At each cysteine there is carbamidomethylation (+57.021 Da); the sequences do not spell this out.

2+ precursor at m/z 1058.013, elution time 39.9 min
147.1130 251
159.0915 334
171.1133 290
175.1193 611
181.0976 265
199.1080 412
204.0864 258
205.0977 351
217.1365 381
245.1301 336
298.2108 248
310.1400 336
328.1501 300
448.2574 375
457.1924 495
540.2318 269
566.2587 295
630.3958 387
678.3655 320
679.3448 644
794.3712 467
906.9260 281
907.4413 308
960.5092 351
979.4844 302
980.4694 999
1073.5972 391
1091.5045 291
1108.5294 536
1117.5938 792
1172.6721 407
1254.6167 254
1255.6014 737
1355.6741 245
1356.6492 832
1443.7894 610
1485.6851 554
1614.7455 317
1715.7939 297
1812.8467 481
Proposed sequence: FGVPTEETFQSVDLFENR (0.90)
Formula: C95H139N23O32 | Theoretical neutral mass: 2113.9956 Da | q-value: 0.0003 | Protein: Calponin-homology (CH) domain-containing protein (M513_04591, A0A085NV11) | Position in protein: 250-267 | Species: Trichuris suis | Residues the ladder does not order: F1-G2, V3-E7, F9-Q10, S11-D13, L14-N17
Fragment matches: 175.1193 y1, 205.0977 b2, 678.3655 y5, 979.4844 y8, 1254.6167 y10, 1355.6741 y11
Likely co-fragmented peptide: MLVDDVGDVVITNDGATILR, charge 2, m/z 1058.55; its peaks: 630.3958 y6, 960.5092 y9, 1073.5972 y10, 1172.6721 y11, 1443.7894 y14

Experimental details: The biological source of the sample is Trichuris suis. The digestion used trypsin. The instrument in this experiment was Q Exactive.